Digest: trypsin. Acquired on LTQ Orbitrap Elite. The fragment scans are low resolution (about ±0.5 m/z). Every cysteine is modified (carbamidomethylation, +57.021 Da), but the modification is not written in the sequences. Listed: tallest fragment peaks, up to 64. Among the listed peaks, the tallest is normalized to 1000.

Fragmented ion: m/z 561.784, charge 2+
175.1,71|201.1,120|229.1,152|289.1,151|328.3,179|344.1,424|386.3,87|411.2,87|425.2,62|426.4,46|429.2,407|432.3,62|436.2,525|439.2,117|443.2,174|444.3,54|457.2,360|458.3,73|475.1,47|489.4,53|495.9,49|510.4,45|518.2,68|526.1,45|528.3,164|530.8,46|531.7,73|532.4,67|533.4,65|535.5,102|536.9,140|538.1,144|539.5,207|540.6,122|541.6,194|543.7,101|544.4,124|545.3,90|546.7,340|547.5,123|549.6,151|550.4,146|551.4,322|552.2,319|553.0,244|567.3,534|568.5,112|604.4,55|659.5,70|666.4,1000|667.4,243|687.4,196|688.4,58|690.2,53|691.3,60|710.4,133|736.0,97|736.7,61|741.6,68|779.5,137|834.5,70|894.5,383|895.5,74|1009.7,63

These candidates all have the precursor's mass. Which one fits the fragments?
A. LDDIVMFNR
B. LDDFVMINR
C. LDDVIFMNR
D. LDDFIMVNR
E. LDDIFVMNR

Pick A, LDDIVMFNR.

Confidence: 0.99
Explained peaks: [(666.4, "y5"), (567.3, "y4"), (436.2, "y3"), (344.1, "b3"), (894.5, "y7"), (457.2, "b4"), (667.4, "y5 13C"), (687.4, "b6"), (229.1, "b2"), (289.1, "y2"), (779.5, "y6"), (201.1, "a2"), (439.2, "b4-H2O"), (568.5, "y4 13C"), (895.5, "y7 13C"), (458.3, "b4 13C"), (175.1, "y1"), (834.5, "b7"), (688.4, "b6 13C")]